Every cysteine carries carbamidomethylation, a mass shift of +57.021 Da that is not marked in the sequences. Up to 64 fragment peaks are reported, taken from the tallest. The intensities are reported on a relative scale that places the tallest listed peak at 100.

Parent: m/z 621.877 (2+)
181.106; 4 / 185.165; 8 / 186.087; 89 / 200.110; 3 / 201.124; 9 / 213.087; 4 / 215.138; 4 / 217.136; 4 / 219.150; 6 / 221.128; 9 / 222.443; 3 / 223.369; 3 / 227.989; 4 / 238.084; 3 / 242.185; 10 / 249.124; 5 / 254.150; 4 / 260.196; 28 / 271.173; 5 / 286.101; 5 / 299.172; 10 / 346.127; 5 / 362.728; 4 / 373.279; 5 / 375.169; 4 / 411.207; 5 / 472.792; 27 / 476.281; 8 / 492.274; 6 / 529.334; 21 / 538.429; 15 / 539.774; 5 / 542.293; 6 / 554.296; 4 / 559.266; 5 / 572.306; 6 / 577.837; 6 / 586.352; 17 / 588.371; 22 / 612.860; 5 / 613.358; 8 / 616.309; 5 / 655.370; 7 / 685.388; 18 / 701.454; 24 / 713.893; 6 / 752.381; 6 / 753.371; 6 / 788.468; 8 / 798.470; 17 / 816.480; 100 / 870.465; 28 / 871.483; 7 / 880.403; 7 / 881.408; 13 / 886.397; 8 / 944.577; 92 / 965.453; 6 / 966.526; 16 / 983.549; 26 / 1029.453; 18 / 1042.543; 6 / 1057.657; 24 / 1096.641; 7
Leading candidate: ANIKDLSQILK [firm]
PTMs: none | Molecular formula: C55H99N15O17 | Calculated monoisotopic mass: 1241.7343 Da | Bond coverage: 9 of 10 | From protein: Syntaxin-binding protein 2 (STXBP2, Q15833) | Protein positions: 321-331 | Stretches of unproven order: S7-Q8
Fragment assignments:
- y2, 260.196
- y3, 373.279
- y5, 588.371
- y6, 701.454
- y7, 816.480
- y8, 944.577
- y8^2, 472.792
- y9, 1057.657
- y9^2, 529.334
- y10^2, 586.352
- b2, 186.087
- b3, 299.172
- b5, 542.293
- b6, 655.370
- b8, 870.465
- b9, 983.549
- b9^2, 492.274
- b10, 1096.641
- y2-H2O, 242.185
- y7-H2O, 798.470
- y10-NH3^2, 577.837
- b9-NH3, 966.526
- a3, 271.173
- p-H2O^2, 612.860
- p-NH3^2, 613.358
- int LS, 201.124

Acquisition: The sample material stems from Homo sapiens. The proteins were cleaved with trypsin. Precursor fragmentation: HCD.